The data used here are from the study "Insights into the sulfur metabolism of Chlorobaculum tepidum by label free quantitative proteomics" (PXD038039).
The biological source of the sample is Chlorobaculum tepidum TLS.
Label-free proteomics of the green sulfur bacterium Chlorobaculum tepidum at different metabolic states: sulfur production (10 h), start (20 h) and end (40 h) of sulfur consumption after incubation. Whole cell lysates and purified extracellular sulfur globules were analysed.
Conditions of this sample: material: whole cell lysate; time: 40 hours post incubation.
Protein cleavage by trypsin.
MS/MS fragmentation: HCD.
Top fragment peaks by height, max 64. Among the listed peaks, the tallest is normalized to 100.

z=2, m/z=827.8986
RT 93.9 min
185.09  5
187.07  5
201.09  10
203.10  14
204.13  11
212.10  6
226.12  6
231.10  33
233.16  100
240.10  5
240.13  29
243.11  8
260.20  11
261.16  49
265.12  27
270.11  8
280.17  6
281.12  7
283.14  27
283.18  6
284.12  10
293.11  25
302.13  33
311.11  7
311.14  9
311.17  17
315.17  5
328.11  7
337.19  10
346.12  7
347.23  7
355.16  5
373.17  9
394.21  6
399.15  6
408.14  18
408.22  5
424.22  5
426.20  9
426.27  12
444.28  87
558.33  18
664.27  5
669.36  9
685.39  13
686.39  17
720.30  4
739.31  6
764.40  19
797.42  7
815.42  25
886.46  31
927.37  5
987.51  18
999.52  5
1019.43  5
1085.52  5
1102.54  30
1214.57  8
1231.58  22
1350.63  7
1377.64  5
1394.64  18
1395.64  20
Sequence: LFYEDTAEQNPSLK, probability 99%
PTMs: none
Calculated mass: 1653.7886 Da
Precursor mass error: -3.6 ppm
Intensity explained: 70%
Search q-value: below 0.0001
Taxon: Chlorobaculum tepidum
Order not shown by the fragments: L1-F2, L13-K14
Annotated peaks: internal PS at 185.09; internal AE at 201.09; internal NP at 212.10; a2 at 233.16; internal QN at 243.11; y2 at 260.20; b2 at 261.16; internal YE-CO at 265.12; internal FY-CO at 283.14; internal TAE-H2O at 284.12; internal YE at 293.11; internal TAE at 302.13; internal FY at 311.14; internal EDT-H2O at 328.11; internal EDT at 346.12; y3 at 347.23; internal YED at 408.14; b3 at 424.22; y4-H2O at 426.27; y4 at 444.28; y5 at 558.33; y6-NH3 at 669.36; y6 at 686.39; y7-H2O at 797.42; y7 at 815.42; y8 at 886.46; y9 at 987.51; y10-NH3 at 1085.52; y10 at 1102.54; y11 at 1231.58; y12 at 1394.64; y12 isotope at 1395.64